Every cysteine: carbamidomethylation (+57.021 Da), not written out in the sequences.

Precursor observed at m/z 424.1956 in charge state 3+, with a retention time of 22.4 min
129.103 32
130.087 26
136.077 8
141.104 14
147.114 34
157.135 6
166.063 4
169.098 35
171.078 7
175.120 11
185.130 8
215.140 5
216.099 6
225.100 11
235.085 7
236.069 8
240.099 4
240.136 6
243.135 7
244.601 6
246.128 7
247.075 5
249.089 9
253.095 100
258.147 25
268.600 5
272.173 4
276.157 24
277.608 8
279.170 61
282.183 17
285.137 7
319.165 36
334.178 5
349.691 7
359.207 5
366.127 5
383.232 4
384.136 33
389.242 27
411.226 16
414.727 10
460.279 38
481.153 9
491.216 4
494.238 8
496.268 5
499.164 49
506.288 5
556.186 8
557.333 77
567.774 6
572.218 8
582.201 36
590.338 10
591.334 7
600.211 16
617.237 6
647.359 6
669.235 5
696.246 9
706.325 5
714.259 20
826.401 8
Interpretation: DHMDTNPALEK
Assignment confidence: 99%
Formula: C52H83N15O20S | Error: -0.8 ppm | Share of listed intensity explained: 76% | Source protein: 60S acidic ribosomal protein P0 (LOC113492956, A0A7E5VDX7) | Taxon: Trichoplusia ni | Measured neutral mass: 1269.565 Da
Matched peaks:
129.103 32 y1-18
130.087 26 y1-17
136.077 8 none
141.104 14 PA-28 internal
147.114 34 y1
157.135 6 AL-28 internal
166.063 4 none
169.098 35 PA internal
171.078 7 none
175.120 11 none
185.130 8 AL internal
215.140 5 LE-28 internal
216.099 6 TN internal
225.100 11 a2
235.085 7 b2-18
236.069 8 none
240.099 4 none
240.136 6 none
243.135 7 LE internal
244.601 6 none
246.128 7 none
247.075 5 MD internal
249.089 9 none
253.095 100 b2
258.147 25 y2-18
268.600 5 none
272.173 4 none
276.157 24 y2
277.608 8 none
279.170 61 y5^2+
282.183 17 PAL internal
285.137 7 none
319.165 36 none
334.178 5 none
349.691 7 none
359.207 5 none
366.127 5 b3-18
383.232 4 none
384.136 33 b3
389.242 27 y3
411.226 16 PALE internal
414.727 10 none
460.279 38 y4
481.153 9 b4-18
491.216 4 none
494.238 8 none
496.268 5 none
499.164 49 b4
506.288 5 none
556.186 8 none
557.333 77 y5
567.774 6 none
572.218 8 a5
582.201 36 b5-18
590.338 10 none
591.334 7 none
600.211 16 b5
617.237 6 none
647.359 6 none
669.235 5 none
696.246 9 b6-18
706.325 5 none
714.259 20 b6
826.401 8 none

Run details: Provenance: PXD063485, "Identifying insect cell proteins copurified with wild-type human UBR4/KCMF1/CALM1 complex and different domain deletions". Sample organism: Trichoplusia ni. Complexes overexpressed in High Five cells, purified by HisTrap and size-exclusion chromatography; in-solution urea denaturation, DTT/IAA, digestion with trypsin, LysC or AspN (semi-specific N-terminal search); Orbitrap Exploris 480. The sample: strain: High Five cells; material: purified recombinant human UBR4/KCMF1/CALM1 complex with copurified insect proteins; extract: HisTrap affinity and size-exclusion purification. Digestion enzyme: trypsin. Instrument used: Orbitrap Exploris 480. Fragmentation used: HCD.